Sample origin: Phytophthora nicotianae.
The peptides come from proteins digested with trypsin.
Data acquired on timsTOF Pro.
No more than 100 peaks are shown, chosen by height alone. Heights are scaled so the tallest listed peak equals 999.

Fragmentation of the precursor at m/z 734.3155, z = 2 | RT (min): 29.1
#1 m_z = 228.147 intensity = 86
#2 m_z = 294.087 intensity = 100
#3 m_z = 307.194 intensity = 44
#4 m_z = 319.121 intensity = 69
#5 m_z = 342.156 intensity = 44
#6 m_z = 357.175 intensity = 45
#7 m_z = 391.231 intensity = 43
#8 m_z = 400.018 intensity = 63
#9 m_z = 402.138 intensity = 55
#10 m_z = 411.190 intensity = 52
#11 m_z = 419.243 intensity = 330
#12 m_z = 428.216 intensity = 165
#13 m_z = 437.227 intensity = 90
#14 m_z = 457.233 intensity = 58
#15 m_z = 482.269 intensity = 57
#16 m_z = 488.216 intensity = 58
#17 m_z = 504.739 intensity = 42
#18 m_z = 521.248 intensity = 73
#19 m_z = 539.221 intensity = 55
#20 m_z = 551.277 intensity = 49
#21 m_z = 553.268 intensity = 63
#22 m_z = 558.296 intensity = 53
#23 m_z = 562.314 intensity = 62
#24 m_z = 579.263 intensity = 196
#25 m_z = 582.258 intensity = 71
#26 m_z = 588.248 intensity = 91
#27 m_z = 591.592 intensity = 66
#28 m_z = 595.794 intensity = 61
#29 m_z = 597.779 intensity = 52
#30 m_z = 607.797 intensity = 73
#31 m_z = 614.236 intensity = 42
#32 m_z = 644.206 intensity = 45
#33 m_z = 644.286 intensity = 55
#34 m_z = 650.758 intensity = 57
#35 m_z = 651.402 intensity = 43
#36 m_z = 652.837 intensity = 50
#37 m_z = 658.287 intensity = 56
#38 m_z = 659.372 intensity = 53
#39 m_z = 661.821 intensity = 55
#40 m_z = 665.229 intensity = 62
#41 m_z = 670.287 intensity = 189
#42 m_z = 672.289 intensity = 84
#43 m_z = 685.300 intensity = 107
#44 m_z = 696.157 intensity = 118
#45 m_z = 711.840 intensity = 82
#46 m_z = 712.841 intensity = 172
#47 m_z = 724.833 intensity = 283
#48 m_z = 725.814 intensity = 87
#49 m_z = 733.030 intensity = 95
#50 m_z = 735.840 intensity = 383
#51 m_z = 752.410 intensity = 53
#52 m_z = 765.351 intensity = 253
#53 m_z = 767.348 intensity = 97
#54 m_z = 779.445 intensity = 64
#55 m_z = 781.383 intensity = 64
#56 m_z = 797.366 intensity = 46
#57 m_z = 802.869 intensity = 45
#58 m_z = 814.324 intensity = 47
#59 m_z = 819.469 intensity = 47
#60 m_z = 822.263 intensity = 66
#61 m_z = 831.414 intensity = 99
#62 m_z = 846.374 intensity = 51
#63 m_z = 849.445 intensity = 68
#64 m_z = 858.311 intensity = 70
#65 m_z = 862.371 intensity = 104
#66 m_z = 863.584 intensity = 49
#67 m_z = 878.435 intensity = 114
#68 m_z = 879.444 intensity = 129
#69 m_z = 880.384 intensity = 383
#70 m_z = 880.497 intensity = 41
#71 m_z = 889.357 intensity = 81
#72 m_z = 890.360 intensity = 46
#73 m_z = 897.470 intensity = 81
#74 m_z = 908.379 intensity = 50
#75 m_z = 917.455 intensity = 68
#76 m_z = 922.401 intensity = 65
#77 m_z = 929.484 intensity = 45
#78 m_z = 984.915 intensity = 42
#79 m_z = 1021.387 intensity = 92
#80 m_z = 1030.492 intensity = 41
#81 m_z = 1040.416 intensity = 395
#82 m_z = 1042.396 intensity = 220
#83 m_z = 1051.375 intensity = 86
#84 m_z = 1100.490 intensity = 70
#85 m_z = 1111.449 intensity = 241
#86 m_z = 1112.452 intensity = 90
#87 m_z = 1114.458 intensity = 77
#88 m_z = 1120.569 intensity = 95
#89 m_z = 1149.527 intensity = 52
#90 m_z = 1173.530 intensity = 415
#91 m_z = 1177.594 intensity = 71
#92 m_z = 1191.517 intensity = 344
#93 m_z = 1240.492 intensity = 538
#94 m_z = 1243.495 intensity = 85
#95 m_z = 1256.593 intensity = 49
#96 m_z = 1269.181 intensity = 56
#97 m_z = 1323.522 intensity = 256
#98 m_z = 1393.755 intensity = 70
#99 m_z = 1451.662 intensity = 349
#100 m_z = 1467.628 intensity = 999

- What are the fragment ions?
  419.243 is y(3) +PFR, 765.351 is y(5) +WC(cam), 880.384 is y(6) +D, 1040.416 is y(7) +C(cam), 1111.449 is y(8) +A, 1240.492 is y(9) +E, 670.287 is y(10)^2 +V, 357.175 is b(4), 428.216 is b(5) +A, 588.248 is b(6) +C(cam), 889.357 is b(8) +DW, 862.371 is y(6)-18, 1467.628 is precursor, 890.360 is b(8)+i, 1112.452 is y(8)+i

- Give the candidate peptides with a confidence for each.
  GAVEAC(cam)DWC(cam)PFR 99%

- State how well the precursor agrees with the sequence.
  The error is +6.4 ppm, given a calculated m/z of 734.3108.

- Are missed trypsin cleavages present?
  Zero missed sites.

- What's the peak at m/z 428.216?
  The identity of the m/z 428.216 peak is b(5): the first 5 residues (GAVEA), charge 1+.